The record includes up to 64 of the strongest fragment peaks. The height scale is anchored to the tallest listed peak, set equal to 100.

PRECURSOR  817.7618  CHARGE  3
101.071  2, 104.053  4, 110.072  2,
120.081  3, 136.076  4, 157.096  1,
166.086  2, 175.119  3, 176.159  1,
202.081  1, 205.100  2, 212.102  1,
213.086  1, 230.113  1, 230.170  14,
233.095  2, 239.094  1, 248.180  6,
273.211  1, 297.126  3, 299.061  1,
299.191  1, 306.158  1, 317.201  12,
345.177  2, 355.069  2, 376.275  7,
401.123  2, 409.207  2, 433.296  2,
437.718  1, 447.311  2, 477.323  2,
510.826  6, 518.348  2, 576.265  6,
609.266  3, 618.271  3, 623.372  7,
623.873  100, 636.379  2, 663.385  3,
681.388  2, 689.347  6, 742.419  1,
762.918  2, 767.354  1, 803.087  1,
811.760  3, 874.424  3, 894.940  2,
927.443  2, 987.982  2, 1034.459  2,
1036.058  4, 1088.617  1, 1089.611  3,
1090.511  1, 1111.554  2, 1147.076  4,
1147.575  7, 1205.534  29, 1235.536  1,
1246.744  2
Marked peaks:
376.275 y1 +K[+229.1629]
477.323 y2 +T
663.385 y4 +GE
510.826 y5^2 +K[+229.1629]
1246.744 y7 +PE
623.873 y7^2
681.388 y8^2 +D
762.918 y9^2 +Y
1036.058 y14^2
927.443 b6
1090.511 b7 +Y
1205.534 b8 +D
894.940 b11^2 +PEK[+229.1629]
987.982 b13^2 +GE
811.760 precursor-H2O^3
202.081 NS internal
213.086 DP internal
120.081 Imm-F
136.076 Imm-Y
230.170 cleaved tag
Best candidate: [+229.1629]-C[+47.9847]FVNSVYDPEK[+229.1629]GETK[+229.1629]
Estimated probability: 85%
Alternatives: none
Modifications: a TMT 6/10/11-plex tag on the N-terminus, trioxidation on C1, a TMT 6/10/11-plex tag on K11 and a TMT 6/10/11-plex tag on K15 | Formula: C99[13C]12H174N21[15N]3O35S | Mass error: +1.1 ppm | Intensity explained: 61% | Cleavages seen: 8 of 14 | Protein: Adenylyl-sulfate reductase subunit alpha (DQK91_00230, A0A6P1ZPA3) | Location: 638-652 | Taxon: Oceanidesulfovibrio marinus | Stretches of unproven order: F2-V6, P9-E10, G12-E13

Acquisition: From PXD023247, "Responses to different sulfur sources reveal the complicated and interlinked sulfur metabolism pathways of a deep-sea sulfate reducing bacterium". The material is from Oceanidesulfovibrio marinus. The sample: run type: fraction series; strain: CS1; material: cells. For digestion, trypsin was used. Spectra were acquired by HCD fragmentation; the instrument was Q Exactive Plus.